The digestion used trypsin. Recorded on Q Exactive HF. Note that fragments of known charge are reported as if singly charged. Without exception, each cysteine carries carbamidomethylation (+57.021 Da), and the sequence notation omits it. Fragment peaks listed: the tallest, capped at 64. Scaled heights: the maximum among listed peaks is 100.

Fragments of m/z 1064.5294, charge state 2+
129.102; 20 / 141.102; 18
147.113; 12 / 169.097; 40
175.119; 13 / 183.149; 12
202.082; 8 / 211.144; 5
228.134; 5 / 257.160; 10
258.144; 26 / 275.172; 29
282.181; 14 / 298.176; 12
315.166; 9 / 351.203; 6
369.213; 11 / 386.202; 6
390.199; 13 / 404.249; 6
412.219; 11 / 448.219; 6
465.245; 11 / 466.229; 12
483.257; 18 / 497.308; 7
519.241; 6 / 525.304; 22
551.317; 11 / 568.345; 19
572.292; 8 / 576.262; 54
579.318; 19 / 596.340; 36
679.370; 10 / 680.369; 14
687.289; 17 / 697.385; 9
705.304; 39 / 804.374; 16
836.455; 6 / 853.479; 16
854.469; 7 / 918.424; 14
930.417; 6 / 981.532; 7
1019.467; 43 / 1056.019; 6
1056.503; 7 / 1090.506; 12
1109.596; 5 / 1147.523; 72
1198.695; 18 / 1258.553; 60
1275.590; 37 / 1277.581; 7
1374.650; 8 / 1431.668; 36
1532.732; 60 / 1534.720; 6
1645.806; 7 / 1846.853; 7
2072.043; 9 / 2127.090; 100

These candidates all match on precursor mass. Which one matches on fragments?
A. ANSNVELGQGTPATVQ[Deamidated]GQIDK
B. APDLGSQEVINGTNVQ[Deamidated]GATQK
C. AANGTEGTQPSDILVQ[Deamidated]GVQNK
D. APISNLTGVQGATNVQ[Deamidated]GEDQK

It is D, APISNLTGVQGATNVQ[Deamidated]GEDQK. Count of matched b and y ions: 1 for A, 3 for B, 1 for C and 25 for D.

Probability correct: 0.99
Identified fragments: 129.10 y1-H2O | 141.10 a2 | 147.11 y1 | 169.10 b2 | 183.15 int PI-CO | 202.08 int SN | 211.14 int PI | 228.13 int NL | 257.16 y2-H2O | 258.14 y2-NH3 | 275.17 y2 | 282.18 b3 | 298.18 int PIS | 315.17 int ISN | 351.20 b4-H2O | 369.21 b4 | 386.20 int NLTG | 390.20 y3 | 412.22 int PISN | 465.25 b5-H2O | 466.23 b5-NH3 | 483.26 b5 | 519.24 y4 | 525.30 int PISNL | 568.35 a6 | 576.26 y5 | 579.32 b6-NH3 | 596.34 b6 | 680.37 b7-NH3 | 687.29 y6-H2O | 697.39 b7 | 705.30 y6 | 804.37 y7 | 836.46 b9-NH3 | 853.48 b9 | 918.42 y8 | 981.53 b10 | 1019.47 y9 | 1056.02 p-NH3++ | 1090.51 y10 | 1109.60 b12 | 1147.52 y11 | 1258.55 y12-NH3 | 1275.59 y12 | 1374.65 y13 | 1431.67 y14 | 1532.73 y15 | 1645.81 y16